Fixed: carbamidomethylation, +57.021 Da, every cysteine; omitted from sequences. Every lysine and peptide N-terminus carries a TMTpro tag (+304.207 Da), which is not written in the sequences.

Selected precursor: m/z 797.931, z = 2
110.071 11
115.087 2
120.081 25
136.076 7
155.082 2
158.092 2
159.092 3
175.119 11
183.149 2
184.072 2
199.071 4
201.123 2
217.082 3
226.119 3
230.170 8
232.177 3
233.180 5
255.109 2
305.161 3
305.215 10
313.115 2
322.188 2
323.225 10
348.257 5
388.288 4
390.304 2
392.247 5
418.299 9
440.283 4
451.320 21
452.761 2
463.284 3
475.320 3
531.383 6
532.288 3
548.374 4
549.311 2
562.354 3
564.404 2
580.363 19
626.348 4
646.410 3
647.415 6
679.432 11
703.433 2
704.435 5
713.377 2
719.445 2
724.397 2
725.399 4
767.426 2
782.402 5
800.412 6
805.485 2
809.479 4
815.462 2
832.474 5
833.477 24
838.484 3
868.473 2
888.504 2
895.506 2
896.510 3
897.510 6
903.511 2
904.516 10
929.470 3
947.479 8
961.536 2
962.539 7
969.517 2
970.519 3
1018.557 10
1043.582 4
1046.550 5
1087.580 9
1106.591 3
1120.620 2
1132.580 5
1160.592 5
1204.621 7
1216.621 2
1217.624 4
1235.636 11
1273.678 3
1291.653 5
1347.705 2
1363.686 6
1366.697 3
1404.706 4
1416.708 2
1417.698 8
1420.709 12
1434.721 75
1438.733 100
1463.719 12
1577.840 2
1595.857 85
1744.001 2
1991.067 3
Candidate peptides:
1. SAYSSFVNLFR (confidence 90%)
Molecular formula: C68[13C]7H112N16[15N]2O20 | Cleavages seen: 10 of 10 | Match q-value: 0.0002 | Species: Rattus norvegicus | Observed mass: 1593.847 Da | Order taken from the database: none
What each peak is:
m/z 175.119: y1
m/z 322.188: y2
m/z 549.311: y4
m/z 969.517: y8
m/z 1132.580: y9
m/z 392.247: b1
m/z 463.284: b2
m/z 626.348: b3
m/z 713.377: b4
m/z 800.412: b5
m/z 947.479: b6
m/z 1046.550: b7
m/z 1160.592: b8
m/z 1273.678: b9
m/z 158.092: y1-NH3
m/z 305.161: y2-NH3
m/z 532.288: y4-NH3
m/z 782.402: b5-H2O
m/z 929.470: b6-H2O
m/z 1018.557: a7
m/z 120.081: imm F
m/z 136.076: imm Y
m/z 305.215: tag ion
Looks chimeric with: LLDGEAGGSELFSEVEK (3+, m/z 796.76): y1 451.320, b2 531.383, y2 580.363, b3 646.410, y3 679.432, b4 703.433, b5 832.474, y5 895.506, b6 903.511

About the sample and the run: Sampled organism(s): Rattus norvegicus. Experimental condition: material: hippocampus; time: aged (70 weeks old at start); tmt mix: ethanol gavage and water gavage rats; fraction: 20. The digest was prepared with trypsin. Tandem mass spectra were obtained on Q Exactive HF.